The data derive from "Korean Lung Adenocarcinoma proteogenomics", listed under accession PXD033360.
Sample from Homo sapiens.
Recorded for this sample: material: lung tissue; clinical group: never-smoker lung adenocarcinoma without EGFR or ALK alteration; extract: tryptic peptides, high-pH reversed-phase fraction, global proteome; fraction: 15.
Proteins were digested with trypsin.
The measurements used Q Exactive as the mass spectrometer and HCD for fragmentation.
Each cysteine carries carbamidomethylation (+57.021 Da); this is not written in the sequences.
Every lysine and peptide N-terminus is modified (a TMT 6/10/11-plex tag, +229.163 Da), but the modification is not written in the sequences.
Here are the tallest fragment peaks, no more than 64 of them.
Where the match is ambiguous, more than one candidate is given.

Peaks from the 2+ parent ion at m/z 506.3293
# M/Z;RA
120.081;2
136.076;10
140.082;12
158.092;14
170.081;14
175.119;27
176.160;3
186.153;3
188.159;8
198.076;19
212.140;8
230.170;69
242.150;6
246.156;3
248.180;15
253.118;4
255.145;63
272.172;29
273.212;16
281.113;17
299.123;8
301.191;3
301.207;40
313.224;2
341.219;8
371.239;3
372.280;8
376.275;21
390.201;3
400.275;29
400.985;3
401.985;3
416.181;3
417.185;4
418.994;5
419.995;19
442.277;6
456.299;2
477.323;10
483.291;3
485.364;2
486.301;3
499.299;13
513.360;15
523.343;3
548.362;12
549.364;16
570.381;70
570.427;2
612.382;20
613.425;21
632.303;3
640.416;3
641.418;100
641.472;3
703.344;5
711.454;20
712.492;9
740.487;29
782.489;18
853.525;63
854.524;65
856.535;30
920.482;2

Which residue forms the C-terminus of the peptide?
The residue is arginine (R).

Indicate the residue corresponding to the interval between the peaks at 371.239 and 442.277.
Between the peaks lies a gap of 71.038, matching alanine (A), for which the residue mass is 71.037.

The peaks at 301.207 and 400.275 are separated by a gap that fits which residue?
The spacing comes out at 99.068. That corresponds to valine (V), residue mass 99.068.

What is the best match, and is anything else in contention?
AVLGAVPR (prob. 99%)

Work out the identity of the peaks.
y1-NH3 = 158.092, y1 = 175.119, tag ion = 230.170, int(LGA) = 242.150, y2-NH3 = 255.145, y2 = 272.172, a1 = 273.212, b1 = 301.207, int(VLGA) = 341.219, y3 = 371.239, a2 = 372.280, b2 = 400.275, y4 = 442.277, a3 = 485.364, y5 = 499.299, b3 = 513.360, b4 = 570.381, y6 = 612.382, a5 = 613.425, b5 = 641.418, y7 = 711.454, a6 = 712.492, b6 = 740.487

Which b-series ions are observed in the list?
b1, b2, b3, b4, b5 and b6.

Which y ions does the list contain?
y1, y2, y3, y4, y5, y6 and y7.

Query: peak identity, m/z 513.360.
The ion b3 accounts for m/z 513.360: the first 3 residues (AVL), charge 1+.